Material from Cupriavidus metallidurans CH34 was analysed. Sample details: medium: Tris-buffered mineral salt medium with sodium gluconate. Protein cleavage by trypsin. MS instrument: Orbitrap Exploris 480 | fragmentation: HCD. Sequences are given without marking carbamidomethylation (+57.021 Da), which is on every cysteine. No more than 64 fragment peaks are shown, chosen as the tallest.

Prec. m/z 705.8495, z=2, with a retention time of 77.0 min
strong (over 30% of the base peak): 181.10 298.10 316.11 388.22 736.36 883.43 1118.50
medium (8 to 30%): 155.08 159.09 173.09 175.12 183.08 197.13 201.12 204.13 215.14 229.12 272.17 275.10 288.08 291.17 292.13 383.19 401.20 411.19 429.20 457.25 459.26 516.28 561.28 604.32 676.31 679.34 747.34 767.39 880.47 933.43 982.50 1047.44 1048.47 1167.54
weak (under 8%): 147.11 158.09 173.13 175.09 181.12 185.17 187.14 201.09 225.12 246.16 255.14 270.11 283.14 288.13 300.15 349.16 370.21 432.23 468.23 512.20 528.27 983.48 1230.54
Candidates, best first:
1) EADLVFGYGAPSGK, probability 0.99
PTMs: none
Molecular formula: C64H95N15O21
Error: +1.2 ppm
Matched intensity: 47%
Protein: UDP-N-acetylmuramate--L-alanyl-gamma-D-glutamyl-meso-2,6-diaminoheptandioate ligase (mpl, Q1LIU4)
Organism: Cupriavidus metallidurans
Fragment matches: 147.11 [y1], 173.09 [a2], 183.08 [b2-H2O], 201.09 [b2], 201.12 [int DL-CO], 204.13 [y2], 229.12 [int DL], 291.17 [y3], 298.10 [b3-H2O], 300.15 [int ADL], 316.11 [b3], 370.21 [y4-H2O], 388.22 [y4], 401.20 [a4], 411.19 [b4-H2O], 429.20 [b4], 459.26 [y5], 516.28 [y6], 528.27 [b5], 679.34 [y7], 736.36 [y8], 883.43 [y9], 982.50 [y10]
Apparently also in the isolation window: YQANWADEWAR/2 at m/z 705.31, with 175.12 [y1], 246.16 [y2], 292.13 [b2], 432.23 [y3], 561.28 [y4], 676.31 [y5], 747.34 [y6], 1118.50 [y9]